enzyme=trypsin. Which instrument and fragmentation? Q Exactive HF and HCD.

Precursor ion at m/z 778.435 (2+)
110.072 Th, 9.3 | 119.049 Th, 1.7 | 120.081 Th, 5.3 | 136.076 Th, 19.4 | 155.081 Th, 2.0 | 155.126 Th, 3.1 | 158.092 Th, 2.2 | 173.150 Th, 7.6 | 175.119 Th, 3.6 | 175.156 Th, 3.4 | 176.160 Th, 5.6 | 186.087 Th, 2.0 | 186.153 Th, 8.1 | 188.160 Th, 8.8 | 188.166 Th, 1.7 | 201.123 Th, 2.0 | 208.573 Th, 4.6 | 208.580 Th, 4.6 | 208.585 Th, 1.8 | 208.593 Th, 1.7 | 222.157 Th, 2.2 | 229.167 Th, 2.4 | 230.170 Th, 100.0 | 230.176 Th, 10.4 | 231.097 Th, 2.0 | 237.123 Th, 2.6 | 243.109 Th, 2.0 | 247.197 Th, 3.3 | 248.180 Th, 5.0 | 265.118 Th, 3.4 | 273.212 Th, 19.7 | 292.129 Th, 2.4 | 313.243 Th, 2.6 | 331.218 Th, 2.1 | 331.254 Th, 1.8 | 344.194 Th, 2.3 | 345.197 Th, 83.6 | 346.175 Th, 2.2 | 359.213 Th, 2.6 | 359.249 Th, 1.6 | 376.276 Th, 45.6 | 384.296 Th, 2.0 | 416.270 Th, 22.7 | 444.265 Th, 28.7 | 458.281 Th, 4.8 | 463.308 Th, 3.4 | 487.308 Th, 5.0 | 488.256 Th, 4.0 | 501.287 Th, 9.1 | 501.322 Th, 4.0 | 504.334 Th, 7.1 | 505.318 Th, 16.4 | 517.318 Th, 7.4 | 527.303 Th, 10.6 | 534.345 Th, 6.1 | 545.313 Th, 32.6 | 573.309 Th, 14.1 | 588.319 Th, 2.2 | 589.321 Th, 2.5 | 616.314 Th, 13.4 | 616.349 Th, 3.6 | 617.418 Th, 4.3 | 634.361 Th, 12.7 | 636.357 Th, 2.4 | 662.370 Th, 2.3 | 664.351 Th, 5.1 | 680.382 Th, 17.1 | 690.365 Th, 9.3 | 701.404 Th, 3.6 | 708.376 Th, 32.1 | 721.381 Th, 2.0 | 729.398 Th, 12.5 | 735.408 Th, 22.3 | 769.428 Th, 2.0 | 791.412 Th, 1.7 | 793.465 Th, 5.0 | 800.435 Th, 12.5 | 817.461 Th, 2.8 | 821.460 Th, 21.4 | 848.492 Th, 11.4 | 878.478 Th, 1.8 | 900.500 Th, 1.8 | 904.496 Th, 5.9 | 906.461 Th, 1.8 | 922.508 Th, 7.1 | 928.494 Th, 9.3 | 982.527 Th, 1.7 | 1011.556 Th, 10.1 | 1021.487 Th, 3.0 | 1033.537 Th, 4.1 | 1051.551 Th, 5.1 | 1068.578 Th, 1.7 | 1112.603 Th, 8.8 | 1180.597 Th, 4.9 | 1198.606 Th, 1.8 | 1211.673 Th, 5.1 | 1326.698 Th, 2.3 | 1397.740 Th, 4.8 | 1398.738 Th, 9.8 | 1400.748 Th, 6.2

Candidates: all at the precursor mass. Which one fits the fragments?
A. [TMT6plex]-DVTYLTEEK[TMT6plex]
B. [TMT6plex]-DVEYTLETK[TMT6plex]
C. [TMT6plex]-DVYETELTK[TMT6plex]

Result: A, [TMT6plex]-DVTYLTEEK[TMT6plex]. Count of matched b and y ions: 16 for A, 7 for B and 6 for C.

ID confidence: high
Peak labels: 376.276 = y1 | 505.318 = y2 | 634.361 = y3 | 735.408 = y4 | 848.492 = y5 | 1011.556 = y6 | 1112.603 = y7 | 1211.673 = y8 | 345.197 = b1 | 444.265 = b2 | 545.313 = b3 | 708.376 = b4 | 821.460 = b5 | 922.508 = b6 | 1051.551 = b7 | 1180.597 = b8 | 359.249 = y1-17 | 487.308 = y2-18 | 616.349 = y3-18 | 527.303 = b3-18 | 690.365 = b4-18 | 904.496 = b6-18 | 1033.537 = b7-18 | 416.270 = a2 | 517.318 = a3 | 680.382 = a4 | 793.465 = a5 | 769.428 = p-18^2 | 201.123 = int. VT | 231.097 = int. TE | 237.123 = int. TY-28 | 265.118 = int. TY | 136.076 = immonium Y | 230.170 = tag ion